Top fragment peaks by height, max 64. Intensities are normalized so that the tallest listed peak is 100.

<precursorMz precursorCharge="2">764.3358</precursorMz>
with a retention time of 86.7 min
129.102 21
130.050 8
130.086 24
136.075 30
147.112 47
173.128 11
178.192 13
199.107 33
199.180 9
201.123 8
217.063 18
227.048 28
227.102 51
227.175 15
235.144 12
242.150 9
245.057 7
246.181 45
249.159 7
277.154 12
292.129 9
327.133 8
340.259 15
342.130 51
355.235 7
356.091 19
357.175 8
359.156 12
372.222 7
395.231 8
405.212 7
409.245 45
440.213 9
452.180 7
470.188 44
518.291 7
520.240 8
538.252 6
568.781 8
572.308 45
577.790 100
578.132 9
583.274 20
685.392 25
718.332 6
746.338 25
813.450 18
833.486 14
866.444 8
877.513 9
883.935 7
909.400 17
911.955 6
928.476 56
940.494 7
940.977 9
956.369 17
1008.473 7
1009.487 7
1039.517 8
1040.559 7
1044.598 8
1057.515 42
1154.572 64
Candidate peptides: {"C[Pyro-carbamidomethyl]TEPEDQLYYVK": "75%", "none of these": "25%"}
Peak assignments: 129.102 [y1-H2O] | 130.086 [y1-NH3] | 136.075 [imm(Y)] | 147.112 [y1] | 199.107 [int(EP-CO)] | 217.063 [a2] | 227.048 [b2-H2O] | 227.102 [int(EP)] | 242.150 [int(QL)] | 245.057 [b2] | 246.181 [y2] | 249.159 [int(LY-CO)] | 277.154 [int(LY)] | 327.133 [int(YY)] | 342.130 [int(PED)] | 356.091 [b3-H2O] | 357.175 [int(DQL)] | 405.212 [int(QLY)] | 409.245 [y3] | 470.188 [int(PEDQ)] | 520.240 [int(DQLY)] | 568.781 [y9-H2O^2] | 572.308 [y4] | 577.790 [y9^2] | 583.274 [int(PEDQL)] | 685.392 [y5] | 746.338 [int(PEDQLY)] | 813.450 [y6] | 928.476 [y7] | 956.369 [b8] | 1039.517 [y8-H2O] | 1057.515 [y8] | 1154.572 [y9]

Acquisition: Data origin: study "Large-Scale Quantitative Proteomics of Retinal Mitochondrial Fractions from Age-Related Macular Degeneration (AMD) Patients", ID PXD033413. The sample material stems from Homo sapiens. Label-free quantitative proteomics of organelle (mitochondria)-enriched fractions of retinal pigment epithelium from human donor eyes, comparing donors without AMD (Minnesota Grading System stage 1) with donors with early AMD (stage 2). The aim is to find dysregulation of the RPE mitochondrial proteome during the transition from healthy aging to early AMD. Sample conditions: material: retinal pigment epithelium, organelle-enriched fraction; clinical group: early AMD (Minnesota Grading System stage 2). The proteins were cleaved with trypsin. Data were collected on Orbitrap Fusion Lumos.